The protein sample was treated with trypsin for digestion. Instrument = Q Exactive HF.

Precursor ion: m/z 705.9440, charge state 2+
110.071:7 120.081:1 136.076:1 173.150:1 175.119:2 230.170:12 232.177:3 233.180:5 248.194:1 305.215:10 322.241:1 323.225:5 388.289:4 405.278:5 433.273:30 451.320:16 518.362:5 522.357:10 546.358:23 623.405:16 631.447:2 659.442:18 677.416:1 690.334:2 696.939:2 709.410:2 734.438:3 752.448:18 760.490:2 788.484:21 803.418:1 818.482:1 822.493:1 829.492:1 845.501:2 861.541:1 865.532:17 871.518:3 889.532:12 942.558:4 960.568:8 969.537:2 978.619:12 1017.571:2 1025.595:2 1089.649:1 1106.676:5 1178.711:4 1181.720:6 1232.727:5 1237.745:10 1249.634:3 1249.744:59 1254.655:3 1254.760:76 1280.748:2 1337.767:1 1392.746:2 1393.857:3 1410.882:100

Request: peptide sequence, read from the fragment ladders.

Neutral mass 1409.873 Da (precursor m/z 705.9440, 2+).

Start at 19.018 (water plus a proton) and follow the y series from the C-terminus:
y1 451.320: +432.302 = K(+304.21)
y2 522.357: +71.037 = A
y3 623.405: +101.048 = T
y4 752.448: +129.043 = E
y5 865.532: +113.084 = L/I
y6 978.619: +113.087 = L/I
Beyond the last y ion, up to the whole peptide (MH+): 432.26 = Q with the terminal +304.21

Starting from a proton (1.007), the b series reads from the N-terminus:
b1 433.273: +432.266 = Q with the terminal +304.21
b2 546.358: +113.085 = L/I
b3 659.442: +113.084 = L/I
b4 788.484: +129.042 = E
b5 889.532: +101.048 = T
b6 960.568: +71.036 = A
Final b -> MH+ less water: 432.30 = K(+304.21)

The matched peptide is (+304.21)-QIIETAK(+304.21), calculated mass 1409.874 Da. The masses do not tell L from I, so that choice is not read from the ladders.

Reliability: very strong
Matched peaks: 305.215: whole tag; 405.278: a1; 433.273: b1; 451.320: y1; 518.362: a2; 522.357: y2; 546.358: b2; 623.405: y3; 631.447: a3; 659.442: b3; 696.939: p-H2O 2+; 734.438: y4-H2O; 752.448: y4; 760.490: a4; 788.484: b4; 861.541: a5; 865.532: y5; 871.518: b5-H2O; 889.532: b5; 942.558: b6-H2O; 960.568: b6; 978.619: y6; 1410.882: p